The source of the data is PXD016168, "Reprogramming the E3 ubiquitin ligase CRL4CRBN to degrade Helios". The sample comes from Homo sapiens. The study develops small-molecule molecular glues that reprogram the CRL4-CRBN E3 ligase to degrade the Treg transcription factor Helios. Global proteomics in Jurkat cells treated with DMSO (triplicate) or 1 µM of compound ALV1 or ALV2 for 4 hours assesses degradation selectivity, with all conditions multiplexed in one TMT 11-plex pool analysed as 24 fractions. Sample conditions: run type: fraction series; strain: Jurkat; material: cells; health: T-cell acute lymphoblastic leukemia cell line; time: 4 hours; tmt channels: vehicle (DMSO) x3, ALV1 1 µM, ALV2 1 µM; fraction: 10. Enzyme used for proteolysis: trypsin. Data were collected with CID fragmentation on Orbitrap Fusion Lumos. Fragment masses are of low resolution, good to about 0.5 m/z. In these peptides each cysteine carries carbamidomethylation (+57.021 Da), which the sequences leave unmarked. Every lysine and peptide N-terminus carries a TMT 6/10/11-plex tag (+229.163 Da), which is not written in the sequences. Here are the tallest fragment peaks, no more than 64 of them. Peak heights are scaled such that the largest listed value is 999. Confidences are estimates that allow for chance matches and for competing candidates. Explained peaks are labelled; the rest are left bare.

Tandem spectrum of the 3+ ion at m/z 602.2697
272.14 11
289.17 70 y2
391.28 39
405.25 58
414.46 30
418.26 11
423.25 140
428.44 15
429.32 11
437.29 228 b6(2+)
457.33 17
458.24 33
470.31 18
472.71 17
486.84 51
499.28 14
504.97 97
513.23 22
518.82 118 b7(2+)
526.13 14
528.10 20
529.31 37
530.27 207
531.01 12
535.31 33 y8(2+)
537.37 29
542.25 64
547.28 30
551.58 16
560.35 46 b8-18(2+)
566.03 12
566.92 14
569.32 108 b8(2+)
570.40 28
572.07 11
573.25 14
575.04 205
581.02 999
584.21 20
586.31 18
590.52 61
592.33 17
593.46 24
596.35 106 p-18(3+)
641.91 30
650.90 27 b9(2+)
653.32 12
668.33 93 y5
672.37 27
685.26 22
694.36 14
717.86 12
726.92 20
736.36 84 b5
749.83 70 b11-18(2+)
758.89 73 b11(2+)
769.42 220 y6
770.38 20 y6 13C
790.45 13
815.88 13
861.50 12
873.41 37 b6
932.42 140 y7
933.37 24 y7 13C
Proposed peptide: M[+15.9949]MNGGHYTYSENR
Probability correct: 50%
Lower-ranked matches: MM[+15.9949]NGGHYTYSENR, 50%
Taxon: Homo sapiens